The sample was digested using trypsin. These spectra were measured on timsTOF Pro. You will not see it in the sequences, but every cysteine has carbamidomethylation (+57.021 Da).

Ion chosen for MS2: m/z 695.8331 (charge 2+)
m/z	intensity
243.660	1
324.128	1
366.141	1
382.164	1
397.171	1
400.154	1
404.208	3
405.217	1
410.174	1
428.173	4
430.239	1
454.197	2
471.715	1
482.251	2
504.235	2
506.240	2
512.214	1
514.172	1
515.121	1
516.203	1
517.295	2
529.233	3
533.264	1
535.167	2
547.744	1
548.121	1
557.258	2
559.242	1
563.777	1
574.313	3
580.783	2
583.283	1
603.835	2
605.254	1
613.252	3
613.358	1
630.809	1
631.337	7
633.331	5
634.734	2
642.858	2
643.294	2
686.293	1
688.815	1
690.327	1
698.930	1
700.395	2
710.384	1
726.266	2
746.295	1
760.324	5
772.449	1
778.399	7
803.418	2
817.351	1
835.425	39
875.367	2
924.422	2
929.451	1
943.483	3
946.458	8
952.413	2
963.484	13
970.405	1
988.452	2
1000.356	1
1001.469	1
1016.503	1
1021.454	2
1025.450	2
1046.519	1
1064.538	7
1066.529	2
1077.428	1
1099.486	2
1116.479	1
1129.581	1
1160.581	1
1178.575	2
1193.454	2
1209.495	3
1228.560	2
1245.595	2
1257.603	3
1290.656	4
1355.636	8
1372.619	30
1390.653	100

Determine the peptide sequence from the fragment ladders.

Precursor at m/z 695.8331 and 2+, hence neutral mass 1389.652 Da.

y-ion series, C-terminus onward, starting at 19.018 (water plus a proton):
y? 404.208: +385.190 = an unresolved gap
y? 517.295: +113.087 = L/I
y? 574.313: +57.018 = G
y? 631.337: +57.024 = G
y? 778.399: +147.062 = F
y? 835.425: +57.026 = G
y? 963.484: +128.059 = Q
y? 1064.538: +101.054 = T
y? 1178.575: +114.037 = N
From the final y ion to the whole peptide (MH+): 212.08 = maybe D + P; order not shown

The b ladder begins at 1.007 (a proton) and is read from the N-terminus:
b? 428.173: +427.166 = an unresolved gap
b? 613.252: +185.079 = maybe A + N, or G + Q; order not shown
b? 760.324: +147.072 = F
b? 817.351: +57.027 = G

Combined: (212.08 Da)NTQGFGGL(385.190 Da). These steps give only the mass of each gap. Any L could be I.

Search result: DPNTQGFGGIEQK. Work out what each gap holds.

Gap 212.08 -> DP (212.080)
Gap 385.190 -> EQK (385.196)
Total: 1389.652 Da calculated, 1389.652 Da from the precursor.

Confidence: very high
Fragment ions: [(1390.653, "precursor"), (835.425, "y8"), (963.484, "y9"), (946.458, "y9-NH3"), (1064.538, "y10"), (778.399, "y7"), (631.337, "y6"), (760.324, "b7"), (428.173, "b4"), (613.252, "b6"), (404.208, "y3"), (574.313, "y5"), (1257.603, "y12-H2O"), (482.251, "y9 2+"), (517.295, "y4"), (580.783, "y11-H2O 2+"), (1099.486, "b11-NH3"), (1178.575, "y11"), (1046.519, "y10-H2O"), (1160.581, "y11-H2O"), (817.351, "b8"), (1116.479, "b11"), (410.174, "b4-H2O"), (970.405, "b10-NH3")]